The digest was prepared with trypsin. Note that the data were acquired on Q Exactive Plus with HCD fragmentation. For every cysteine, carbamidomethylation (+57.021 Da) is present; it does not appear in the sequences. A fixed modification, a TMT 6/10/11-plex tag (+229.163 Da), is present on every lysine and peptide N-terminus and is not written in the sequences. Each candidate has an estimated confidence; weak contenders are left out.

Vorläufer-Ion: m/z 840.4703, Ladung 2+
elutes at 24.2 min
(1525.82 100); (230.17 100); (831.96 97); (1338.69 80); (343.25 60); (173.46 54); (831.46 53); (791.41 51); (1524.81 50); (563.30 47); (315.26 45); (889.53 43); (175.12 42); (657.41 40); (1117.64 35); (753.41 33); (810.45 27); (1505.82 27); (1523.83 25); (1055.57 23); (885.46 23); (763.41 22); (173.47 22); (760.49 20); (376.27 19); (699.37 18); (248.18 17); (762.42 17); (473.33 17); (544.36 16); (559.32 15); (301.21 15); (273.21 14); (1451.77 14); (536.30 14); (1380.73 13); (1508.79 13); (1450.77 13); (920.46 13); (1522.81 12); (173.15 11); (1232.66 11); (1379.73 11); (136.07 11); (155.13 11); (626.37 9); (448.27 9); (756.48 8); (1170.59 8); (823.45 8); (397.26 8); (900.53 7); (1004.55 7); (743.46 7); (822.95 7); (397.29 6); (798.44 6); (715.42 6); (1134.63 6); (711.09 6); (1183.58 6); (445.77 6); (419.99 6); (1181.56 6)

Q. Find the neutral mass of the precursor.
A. Subtract 1.00728 from the m/z and multiply the result by 2: 1678.926 Da.

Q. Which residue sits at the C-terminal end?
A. R = arginine.

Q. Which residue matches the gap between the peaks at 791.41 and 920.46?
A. Spacing 129.05 -> glutamate (E), residue mass 129.04.

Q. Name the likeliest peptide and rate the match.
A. AFDLDELKDR
Confidence: 99%

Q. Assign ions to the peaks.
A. 230.17: cleaved tag | 831.96: p-NH3++ | 831.46: p-H2O++ | 791.41: b5 | 563.30: b3 | 889.53: y5 | 175.12: y1 | 1117.64: y7 | 753.41: b9++ | 1505.82: b9 | 760.49: y4 | 559.32: y7++ | 301.21: b1 | 273.21: a1 | 1380.73: y9 M+1 | 920.46: b6 | 1232.66: y8 | 1379.73: y9 | 448.27: b2 | 1004.55: y6 | 743.46: y4-NH3 | 715.42: int DELK

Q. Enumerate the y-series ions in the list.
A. y1, y4, y5, y6, y7, y8 and y9.